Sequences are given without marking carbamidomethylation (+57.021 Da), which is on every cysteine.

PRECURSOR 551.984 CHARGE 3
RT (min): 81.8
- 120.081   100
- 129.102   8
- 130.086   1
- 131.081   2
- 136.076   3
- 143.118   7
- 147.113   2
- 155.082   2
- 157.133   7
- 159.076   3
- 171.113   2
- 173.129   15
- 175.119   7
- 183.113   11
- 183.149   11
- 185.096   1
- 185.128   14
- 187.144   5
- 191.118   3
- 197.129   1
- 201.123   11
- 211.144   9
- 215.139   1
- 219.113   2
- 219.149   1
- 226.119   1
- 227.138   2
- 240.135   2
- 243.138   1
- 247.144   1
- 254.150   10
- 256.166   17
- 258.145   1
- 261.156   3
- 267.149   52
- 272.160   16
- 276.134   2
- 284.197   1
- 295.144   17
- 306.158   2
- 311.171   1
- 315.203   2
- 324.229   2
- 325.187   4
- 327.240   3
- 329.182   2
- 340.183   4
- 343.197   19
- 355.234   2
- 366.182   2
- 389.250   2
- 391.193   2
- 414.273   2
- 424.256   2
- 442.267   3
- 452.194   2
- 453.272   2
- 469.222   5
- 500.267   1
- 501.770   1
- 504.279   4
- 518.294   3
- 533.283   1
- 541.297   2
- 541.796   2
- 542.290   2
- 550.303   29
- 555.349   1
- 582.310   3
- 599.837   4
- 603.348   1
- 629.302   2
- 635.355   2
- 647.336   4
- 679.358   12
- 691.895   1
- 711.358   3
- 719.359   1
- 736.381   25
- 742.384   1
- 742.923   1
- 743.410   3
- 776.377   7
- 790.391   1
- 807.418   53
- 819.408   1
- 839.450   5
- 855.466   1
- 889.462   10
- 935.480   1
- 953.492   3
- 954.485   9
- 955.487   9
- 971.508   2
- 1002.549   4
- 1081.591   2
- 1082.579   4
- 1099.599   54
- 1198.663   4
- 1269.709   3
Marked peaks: 1099.599 y(9), 550.303 y(9)^2+, 343.197 internal SALA, 256.166 internal ALA, 272.160 b(3), 173.129 a(2), 201.123 b(2), 183.113 b(2)-H2O, 254.150 b(3)-H2O, 889.462 y(7), 129.102 y(1)-H2O, 776.377 y(6), 1002.549 y(8), 599.837 y(10)^2+, 647.336 y(5), 1082.579 y(9)-NH3, 1198.663 y(10), 582.310 internal PLLEE, 1269.709 y(11), 711.358 internal PLLEEE, 518.294 y(4), 261.156 y(2), 147.113 y(1), 389.250 y(3), 635.355 y(11)^2+, 324.229 internal PLL, 453.272 internal PLLE, 1081.591 y(9)-H2O, 355.234 internal ALAV, 131.081 y(2)^2+, 541.297 y(9)-H2O^2+, 130.086 y(1)-NH3, 284.197 internal LAV, 555.349 b(6), 691.895 y(12)^2+
Interpretation: ISALAVPLLEEEKNK
Chance of being right: 0.99
Modifications: none; Chemical formula: C74H128N18O24; Explained intensity: 38%; Bonds covered: 13 of 14; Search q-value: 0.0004; Species: Dicentrarchus labrax; Neutral mass: 1652.930 Da; Peptide ends: one end was not made by the enzyme; Order not shown by the fragments: I1-S2

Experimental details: Species: Dicentrarchus labrax. Experimental condition: material: blood serum. Proteolysis: trypsin. The mass spectrometer was Orbitrap Exploris 480.